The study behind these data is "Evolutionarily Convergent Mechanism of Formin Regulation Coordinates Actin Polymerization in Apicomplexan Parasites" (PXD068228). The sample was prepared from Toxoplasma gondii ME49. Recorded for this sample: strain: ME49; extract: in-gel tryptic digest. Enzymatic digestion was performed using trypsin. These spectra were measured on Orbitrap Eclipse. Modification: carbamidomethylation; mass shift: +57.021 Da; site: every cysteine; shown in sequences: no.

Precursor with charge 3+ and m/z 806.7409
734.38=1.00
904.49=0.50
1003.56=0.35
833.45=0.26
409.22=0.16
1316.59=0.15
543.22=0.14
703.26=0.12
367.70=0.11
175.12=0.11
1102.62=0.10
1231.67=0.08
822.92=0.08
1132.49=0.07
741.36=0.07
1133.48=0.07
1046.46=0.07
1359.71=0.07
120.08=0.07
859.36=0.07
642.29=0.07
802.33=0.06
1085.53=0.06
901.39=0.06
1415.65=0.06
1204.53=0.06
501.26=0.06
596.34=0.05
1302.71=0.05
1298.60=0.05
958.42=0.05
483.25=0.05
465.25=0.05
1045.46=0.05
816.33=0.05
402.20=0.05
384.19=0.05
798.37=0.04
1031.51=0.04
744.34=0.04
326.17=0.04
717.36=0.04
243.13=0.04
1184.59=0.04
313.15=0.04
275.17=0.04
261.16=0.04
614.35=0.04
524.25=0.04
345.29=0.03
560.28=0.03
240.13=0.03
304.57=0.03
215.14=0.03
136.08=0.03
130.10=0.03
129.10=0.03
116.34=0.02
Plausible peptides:
  GSSVAVLCPGMGAEVVAVPLDYAR - 0.99
PTMs: only the fixed ones | Formula: C105H172N28O33S2 | Precursor error: -3.1 ppm | Intensity explained: 71% | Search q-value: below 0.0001 | Species: Toxoplasma gondii
Assigned peaks:
ion	m/z
Imm-Y	136.08
y1	175.12
b4-H2O	313.15
int. PLD	326.17
y6 2+	367.70
b5-H2O	384.19
b5	402.20
y3	409.22
b6-H2O	483.25
b6	501.26
y4	524.25
int. PGMGAE	543.22
b7-H2O	596.34
b7	614.35
y6-NH3	717.36
y6	734.38
y16 2+	822.92
y7	833.45
y8	904.49
y9	1003.56
y10	1102.62
y11	1231.67
b14-H2O	1298.60
y12	1302.71
b14	1316.59
y13	1359.71
b15	1415.65
Further peaks fit a co-eluting peptide: LEQSGELETLLASSVDNYEYR [z=3] - b2 243.13, y6 859.36, y7 958.42, y8 1045.46, y9 1132.49